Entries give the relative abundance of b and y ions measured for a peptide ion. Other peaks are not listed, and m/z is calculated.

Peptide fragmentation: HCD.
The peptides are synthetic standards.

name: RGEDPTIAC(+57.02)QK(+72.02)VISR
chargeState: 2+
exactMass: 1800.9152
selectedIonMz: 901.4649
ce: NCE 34
mass_to_charge: [175.119, 262.151, 343.172, 375.235, 458.199, 474.303, 769.384, 840.421]
I: [13, 3, 4, 1, 100, 1, 2, 2]
ion: ["y1", "y2", "b3", "y3", "b4", "y4", "b7", "b8"]

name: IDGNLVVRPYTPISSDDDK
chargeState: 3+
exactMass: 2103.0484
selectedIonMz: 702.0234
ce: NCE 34
mass_to_charge: [147.113, 229.118, 262.140, 286.140, 377.167, 400.183, 438.701, 492.194, 513.267, 579.226, 666.258, 697.333, 746.868, 779.342, 796.402, 852.944, 876.395, 909.965, 938.476, 977.442, 995.989, 1228.668, 1237.558, 1325.721, 1393.659, 1492.728, 1591.796]
I: [56, 56, 79, 11, 22, 35, 10, 10, 5, 32, 81, 23, 74, 8, 98, 49, 65, 13, 100, 11, 83, 9, 32, 16, 7, 11, 8]
ion: ["y1", "b2", "y2", "b3", "y3", "b4", "y8^2", "y4", "b5", "y5", "y6", "y12^2", "y13^2", "y7", "y14^2", "y15^2", "y8", "y16^2", "y17^2", "y9", "y18^2", "b11", "y11", "b12", "y12", "y13", "y14"]

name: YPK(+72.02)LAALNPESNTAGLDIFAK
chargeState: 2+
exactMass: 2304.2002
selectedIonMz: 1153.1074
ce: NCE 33
mass_to_charge: [147.113, 218.150, 261.123, 365.218, 461.239, 478.302, 574.324, 593.329, 645.361, 681.849, 706.413, 716.398, 736.375, 763.435, 829.482, 834.472, 935.520, 943.525, 1049.563, 1136.595, 1169.620, 1265.637, 1362.690, 1476.733, 1589.817, 1660.854, 1731.891, 1844.975]
I: [8, 15, 7, 24, 100, 14, 30, 14, 22, 2, 5, 23, 3, 26, 12, 15, 11, 18, 8, 22, 3, 4, 63, 24, 9, 9, 10, 4]
ion: ["y1", "y2", "b2", "y3", "b3", "y4", "b4", "y5", "b5", "y13^2", "y6", "b6", "b13^2", "y7", "b7", "y8", "y9", "b8", "y10", "y11", "b10", "y12", "y13", "y14", "y15", "y16", "y17", "y18"]

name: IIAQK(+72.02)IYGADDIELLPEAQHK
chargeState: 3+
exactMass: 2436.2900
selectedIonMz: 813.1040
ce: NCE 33
mass_to_charge: [147.113, 227.175, 284.172, 298.213, 355.185, 411.727, 412.230, 426.271, 480.282, 483.267, 515.800, 612.310, 626.387, 709.363, 739.471, 768.389, 822.447, 849.920, 902.535, 906.462, 935.531, 959.556, 1030.593, 1064.573, 1177.658, 1260.647, 1292.684, 1373.731, 1407.711, 1478.749, 1502.774, 1535.770, 1698.833, 1811.917]
I: [11, 13, 10, 4, 11, 2, 4, 5, 1, 10, 3, 3, 12, 100, 13, 1, 21, 3, 8, 1, 17, 2, 3, 16, 5, 13, 4, 2, 3, 1, 3, 7, 6, 2]
ion: ["y1", "b2", "y2", "b3", "y6^2", "y7^2", "y3", "b4", "b8^2", "y4", "b9^2", "y5", "b5", "y6", "b6", "y14^2", "y7", "y15^2", "b7", "y16^2", "y8", "b8", "b9", "y9", "y10", "b11", "y11", "b12", "y12", "y13", "b13", "y14", "y15", "y16"]

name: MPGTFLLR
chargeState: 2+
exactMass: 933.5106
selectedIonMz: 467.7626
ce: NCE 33
mass_to_charge: [175.119, 229.101, 286.122, 288.203, 401.287, 402.242, 548.355, 649.403, 706.425, 803.477]
I: [45, 4, 3, 5, 14, 46, 22, 28, 100, 86]
ion: ["y1", "b2", "b3", "y2", "y3", "y7^2", "y4", "y5", "y6", "y7"]

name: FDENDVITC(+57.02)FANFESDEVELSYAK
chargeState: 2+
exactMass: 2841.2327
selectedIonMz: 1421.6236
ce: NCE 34
mass_to_charge: [147.113, 218.150, 263.103, 381.213, 392.145, 468.245, 581.329, 621.215, 710.372, 720.284, 809.440, 938.483, 1053.510, 1140.542, 1269.584, 1416.653, 1530.696, 1601.733, 1748.801]
I: [25, 49, 56, 54, 36, 100, 80, 74, 83, 38, 37, 37, 31, 66, 32, 36, 29, 55, 26]
ion: ["y1", "y2", "b2", "y3", "b3", "y4", "y5", "b5", "y6", "b6", "y7", "y8", "y9", "y10", "y11", "y12", "y13", "y14", "y15"]

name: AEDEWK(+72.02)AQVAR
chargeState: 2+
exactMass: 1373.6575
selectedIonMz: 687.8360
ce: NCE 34
mass_to_charge: [175.119, 201.087, 246.156, 316.114, 345.224, 445.157, 465.761, 473.283, 544.320, 631.236, 744.436, 831.352, 902.389, 930.516, 1059.558, 1174.585]
I: [32, 29, 19, 29, 18, 10, 6, 29, 100, 5, 93, 4, 1, 68, 24, 46]
ion: ["y1", "b2", "y2", "b3", "y3", "b4", "y7^2", "y4", "y5", "b5", "y6", "b6", "b7", "y7", "y8", "y9"]